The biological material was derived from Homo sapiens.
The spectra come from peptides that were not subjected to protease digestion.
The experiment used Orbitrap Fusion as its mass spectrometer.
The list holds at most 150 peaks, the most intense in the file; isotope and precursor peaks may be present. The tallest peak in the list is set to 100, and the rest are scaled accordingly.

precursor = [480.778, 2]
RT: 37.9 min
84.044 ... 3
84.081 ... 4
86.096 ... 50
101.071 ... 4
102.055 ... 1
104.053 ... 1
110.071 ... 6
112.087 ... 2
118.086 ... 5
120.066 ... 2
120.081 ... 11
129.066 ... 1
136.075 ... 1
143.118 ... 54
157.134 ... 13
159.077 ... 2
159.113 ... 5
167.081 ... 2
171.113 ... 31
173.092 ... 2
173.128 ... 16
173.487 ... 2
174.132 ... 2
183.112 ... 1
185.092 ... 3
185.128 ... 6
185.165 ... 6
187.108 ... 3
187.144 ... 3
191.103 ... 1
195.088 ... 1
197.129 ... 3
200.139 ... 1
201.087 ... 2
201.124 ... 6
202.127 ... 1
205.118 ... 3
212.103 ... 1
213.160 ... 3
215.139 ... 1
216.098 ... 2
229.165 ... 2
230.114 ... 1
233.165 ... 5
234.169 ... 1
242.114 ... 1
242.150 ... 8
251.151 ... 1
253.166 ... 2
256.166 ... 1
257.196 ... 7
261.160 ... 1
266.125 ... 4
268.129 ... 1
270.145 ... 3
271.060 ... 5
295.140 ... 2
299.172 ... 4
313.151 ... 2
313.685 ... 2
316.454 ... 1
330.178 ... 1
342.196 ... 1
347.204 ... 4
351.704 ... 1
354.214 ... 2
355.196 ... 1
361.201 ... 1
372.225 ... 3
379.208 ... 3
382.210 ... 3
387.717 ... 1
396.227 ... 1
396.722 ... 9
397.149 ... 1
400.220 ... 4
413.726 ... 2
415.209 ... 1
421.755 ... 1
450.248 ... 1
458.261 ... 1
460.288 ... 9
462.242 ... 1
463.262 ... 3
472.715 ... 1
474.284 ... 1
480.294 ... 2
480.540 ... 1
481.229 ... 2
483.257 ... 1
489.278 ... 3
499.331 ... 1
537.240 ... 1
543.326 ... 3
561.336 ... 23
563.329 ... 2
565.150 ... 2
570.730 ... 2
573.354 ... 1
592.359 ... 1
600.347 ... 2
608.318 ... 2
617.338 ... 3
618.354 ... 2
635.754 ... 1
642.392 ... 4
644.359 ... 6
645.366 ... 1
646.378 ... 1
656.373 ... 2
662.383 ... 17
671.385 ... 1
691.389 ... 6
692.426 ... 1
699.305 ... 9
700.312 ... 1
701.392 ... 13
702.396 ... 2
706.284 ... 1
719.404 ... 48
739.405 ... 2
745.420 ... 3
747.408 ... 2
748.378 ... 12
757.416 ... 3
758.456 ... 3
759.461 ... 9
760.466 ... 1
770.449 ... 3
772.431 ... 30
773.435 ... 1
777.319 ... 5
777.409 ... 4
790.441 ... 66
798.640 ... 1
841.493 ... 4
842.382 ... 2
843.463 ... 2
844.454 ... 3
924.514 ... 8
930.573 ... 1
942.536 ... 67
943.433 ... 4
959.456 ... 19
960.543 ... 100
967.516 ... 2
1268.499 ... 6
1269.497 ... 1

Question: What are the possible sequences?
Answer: GLAGTTIRAT (0.99)

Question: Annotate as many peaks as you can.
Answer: 86.096 = Imm-L/I, 101.071 = internal AG-CO, 102.055 = y1-H2O, 112.087 = Imm-R-NH3, 120.066 = y1, 129.066 = internal AG, 143.118 = a2, 159.077 = internal GT, 171.113 = b2, 173.092 = y2-H2O, 187.144 = internal TI-CO, 191.103 = y2, 197.129 = internal TI-H2O, 212.103 = internal AGT-H2O, 215.139 = internal TI, 230.114 = internal AGT, 242.150 = b3, 299.172 = b4, 330.178 = y3-NH3, 347.204 = y3, 372.225 = a5, 382.210 = b5-H2O, 400.220 = b5, 460.288 = y4, 483.257 = b6-H2O, 543.326 = y5-H2O, 561.336 = y5, 662.383 = y6, 701.392 = y7-H2O, 702.396 = y7-H2O+i, 719.404 = y7, 770.449 = b8, 772.431 = y8-H2O, 773.435 = y8-H2O+i, 790.441 = y8, 841.493 = b9, 960.543 = p
Looks chimeric with: AIDRVTTSV, charge 2, m/z 481.27; its peaks: 118.086 = y1, 185.128 = b2, 205.118 = y2, 656.373 = b6, 757.416 = b7, 777.409 = y7, 844.454 = b8